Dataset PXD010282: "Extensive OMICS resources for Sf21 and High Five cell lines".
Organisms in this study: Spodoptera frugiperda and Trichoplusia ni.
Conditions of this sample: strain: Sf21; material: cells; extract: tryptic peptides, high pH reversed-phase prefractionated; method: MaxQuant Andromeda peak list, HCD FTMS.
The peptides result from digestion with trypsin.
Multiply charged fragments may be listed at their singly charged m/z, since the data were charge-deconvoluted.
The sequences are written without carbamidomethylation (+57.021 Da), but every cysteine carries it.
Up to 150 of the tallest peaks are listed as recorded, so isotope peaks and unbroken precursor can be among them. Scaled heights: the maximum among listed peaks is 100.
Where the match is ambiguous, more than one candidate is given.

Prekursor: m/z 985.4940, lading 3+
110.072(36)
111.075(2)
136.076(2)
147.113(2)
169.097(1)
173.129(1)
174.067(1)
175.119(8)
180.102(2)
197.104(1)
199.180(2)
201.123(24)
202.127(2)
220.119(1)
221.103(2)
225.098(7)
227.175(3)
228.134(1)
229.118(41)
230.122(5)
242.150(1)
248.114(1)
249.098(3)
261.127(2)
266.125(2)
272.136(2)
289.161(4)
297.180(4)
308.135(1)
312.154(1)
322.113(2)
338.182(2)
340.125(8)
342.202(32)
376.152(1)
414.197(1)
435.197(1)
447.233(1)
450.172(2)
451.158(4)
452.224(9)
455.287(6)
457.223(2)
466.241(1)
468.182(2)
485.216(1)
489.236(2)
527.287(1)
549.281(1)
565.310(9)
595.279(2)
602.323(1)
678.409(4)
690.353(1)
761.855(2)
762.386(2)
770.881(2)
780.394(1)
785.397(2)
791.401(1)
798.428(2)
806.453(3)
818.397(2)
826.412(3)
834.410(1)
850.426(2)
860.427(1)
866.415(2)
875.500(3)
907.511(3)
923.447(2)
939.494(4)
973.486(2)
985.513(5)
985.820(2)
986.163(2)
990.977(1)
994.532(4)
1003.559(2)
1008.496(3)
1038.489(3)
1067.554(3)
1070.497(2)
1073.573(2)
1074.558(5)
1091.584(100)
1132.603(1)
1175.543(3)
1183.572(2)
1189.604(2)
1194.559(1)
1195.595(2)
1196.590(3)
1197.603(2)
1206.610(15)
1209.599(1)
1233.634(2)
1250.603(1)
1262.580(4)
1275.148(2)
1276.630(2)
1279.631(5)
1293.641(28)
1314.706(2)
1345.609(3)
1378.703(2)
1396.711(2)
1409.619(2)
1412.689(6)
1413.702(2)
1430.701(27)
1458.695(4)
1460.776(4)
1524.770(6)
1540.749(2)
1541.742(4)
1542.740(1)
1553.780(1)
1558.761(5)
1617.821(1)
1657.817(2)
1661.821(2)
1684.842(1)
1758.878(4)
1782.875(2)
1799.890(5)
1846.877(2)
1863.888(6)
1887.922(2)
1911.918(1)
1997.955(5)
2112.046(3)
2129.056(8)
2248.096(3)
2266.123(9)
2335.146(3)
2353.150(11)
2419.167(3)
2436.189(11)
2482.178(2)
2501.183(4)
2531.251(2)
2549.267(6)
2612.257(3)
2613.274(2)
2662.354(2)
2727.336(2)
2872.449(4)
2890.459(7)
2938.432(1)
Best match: DLLLM[Oxidation]SHLQETVQHSDPSTQILYNR
Match probability: 0.99
Molecular formula: C127H204N36O43S
Monoisotopic mass: 2953.4604 Da
Error: -0.1 ppm
Share of listed intensity explained: 79%
Bond coverage: 21 of 24
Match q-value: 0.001
Measured neutral mass: 2953.460 Da
Peak annotations: y9 at 1091.584, b2 at 229.118, imm H at 110.072, b3 at 342.202, y11 at 1293.641, y12 at 1430.701, a2 at 201.123, y10 at 1206.610, y20 at 2353.150, y21-CH4SO at 2436.189, y19 at 2266.123, y3 at 452.224, y4 at 565.310, int. HSD at 340.125, y18 at 2129.056, y1 at 175.119, int. SH at 225.098, y22-CH4SO at 2549.267, y12-H2O at 1412.689, b16 at 1863.888, b13 at 1524.770, b4 at 455.287, y17-H2O at 1997.955, b11-H2O at 1279.631, b16-CH4SO at 1799.890, y9-NH3 at 1074.558, y13 at 1558.761, b2 M+1 at 230.122, b8 at 939.494, y2 at 289.161, y13-NH3 at 1541.742, y8 at 994.532, y15 at 1758.878, b13-CH4SO at 1460.776, b9 at 1067.554, y18-NH3 at 2112.046, b7 at 826.412, int. LL at 227.175, y20-H2O at 2335.146, y6 at 806.453, y19-H2O at 2248.096, b10 at 1196.590, y17++ at 1008.496, b8-CH4SO at 875.500, b16-H2O++ at 923.447, y16 at 1887.922, int. LL-CO at 199.180, b16-NH3 at 1846.877, a2 M+1 at 202.127, b9-CH4SO at 1003.559, int. HSD-H2O at 322.113, b12-H2O at 1378.703, b21++ at 1195.595, int. LM[Oxidation] at 261.127, y23-CH4SO at 2662.354, b12 at 1396.711, y13-H2O at 1540.749, imm Y at 136.076, b10 M+1 at 1197.603, int. SHL at 338.182, y2-NH3 at 272.136, y13-H2O++ at 770.881, imm H M+1 at 111.075, y12-H2O M+1 at 1413.702, b14 at 1661.821, y9-H2O at 1073.573, int. QH at 266.125, y14 at 1657.817, y21-H2O at 2482.178, b15-NH3++ at 866.415, int. QHSD at 468.182, y3-NH3 at 435.197, int. SHLQ at 466.241, int. LM[Oxidation]SH at 485.216, int. VQ at 228.134, b10-CH4SO at 1132.603, int. PSTQ at 414.197, y21++ at 1250.603, int. SH-CO at 197.104, int. LQ at 242.150, b5 at 602.323, b12-NH3++ at 690.353, y13-NH3 M+1 at 1542.740